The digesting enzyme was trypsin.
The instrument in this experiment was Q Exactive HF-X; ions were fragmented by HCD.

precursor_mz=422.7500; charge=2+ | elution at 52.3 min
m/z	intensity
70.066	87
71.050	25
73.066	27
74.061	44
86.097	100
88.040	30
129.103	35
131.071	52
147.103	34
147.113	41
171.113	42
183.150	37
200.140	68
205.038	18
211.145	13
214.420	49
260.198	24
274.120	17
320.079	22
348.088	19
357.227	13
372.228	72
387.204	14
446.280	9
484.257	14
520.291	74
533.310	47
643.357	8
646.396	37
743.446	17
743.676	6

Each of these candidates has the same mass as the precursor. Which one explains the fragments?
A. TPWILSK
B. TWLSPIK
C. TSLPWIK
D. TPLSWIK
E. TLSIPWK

TPLSWIK, candidate D. b and y ions with a match: 4 for A, 4 for B, 5 for C, 7 for D and 3 for E.

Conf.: high, 99%
Labelled peaks:
imm. L/I: 86.10
imm. P: 70.07
y6 2+: 372.23
y4: 533.31
a1: 74.06
a2: 171.11
y1: 147.11
PL-CO internal: 183.15
y5: 646.40
y1-H2O: 129.10
y2: 260.20
y6: 743.45
SW internal: 274.12
LSW internal: 387.20
PLSW internal: 484.26
PL internal: 211.15
y3: 446.28